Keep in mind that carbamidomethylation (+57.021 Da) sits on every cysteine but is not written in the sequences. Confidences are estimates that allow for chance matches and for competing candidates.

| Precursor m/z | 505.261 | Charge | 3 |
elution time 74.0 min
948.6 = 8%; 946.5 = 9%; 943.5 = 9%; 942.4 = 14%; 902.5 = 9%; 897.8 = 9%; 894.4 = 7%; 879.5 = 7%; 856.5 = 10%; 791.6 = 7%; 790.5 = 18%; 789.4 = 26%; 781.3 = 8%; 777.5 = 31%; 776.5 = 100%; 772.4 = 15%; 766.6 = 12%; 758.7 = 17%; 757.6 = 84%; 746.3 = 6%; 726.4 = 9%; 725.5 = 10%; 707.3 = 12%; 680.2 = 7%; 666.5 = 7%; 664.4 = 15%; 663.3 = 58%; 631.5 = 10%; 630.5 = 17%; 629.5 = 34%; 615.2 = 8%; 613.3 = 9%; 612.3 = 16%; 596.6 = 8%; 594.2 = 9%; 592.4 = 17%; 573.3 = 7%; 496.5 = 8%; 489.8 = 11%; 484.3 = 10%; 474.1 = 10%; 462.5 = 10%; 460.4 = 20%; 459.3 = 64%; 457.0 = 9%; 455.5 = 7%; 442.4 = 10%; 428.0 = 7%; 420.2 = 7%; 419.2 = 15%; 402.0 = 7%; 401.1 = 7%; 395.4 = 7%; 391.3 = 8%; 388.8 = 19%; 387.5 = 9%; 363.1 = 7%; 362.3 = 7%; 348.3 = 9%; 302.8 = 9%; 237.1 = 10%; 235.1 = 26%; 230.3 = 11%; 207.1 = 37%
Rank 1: AGPGSLELCGLPSQK, 90%
Modifications: only the fixed ones | Molecular formula: C64H108N18O22S | Calculated mass: 1512.7606 Da | Cleavages seen: 6 of 14 | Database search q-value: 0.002 | Precursor neutral mass: 1512.761 Da | Residues whose order the peaks leave open: A1-E7, S13-K15
Annotated peaks: 459.3 -> y4; 629.5 -> y6; 789.4 -> y7; 460.4 -> y4+i; 630.5 -> y6+i; 612.3 -> b7; 772.4 -> y7-NH3; 942.4 -> b10; 230.3 -> y4^2; 725.5 -> b8; 943.5 -> b10+i; 902.5 -> y8; 362.3 -> y3; 395.4 -> y7^2

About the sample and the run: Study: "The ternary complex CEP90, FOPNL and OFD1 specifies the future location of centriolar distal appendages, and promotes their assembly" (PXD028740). Species of origin: Homo sapiens. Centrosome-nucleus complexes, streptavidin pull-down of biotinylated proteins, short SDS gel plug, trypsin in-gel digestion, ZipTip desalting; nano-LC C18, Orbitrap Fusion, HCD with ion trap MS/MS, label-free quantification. Conditions of this sample: strain: HEK293 Flp-In T-REx; material: centrosome-nucleus complexes; extract: streptavidin pull-down (BioID). Peptides were produced with trypsin as the protease. Acquired on Orbitrap Fusion with CID. The fragment scans are low resolution (about ±0.5 m/z).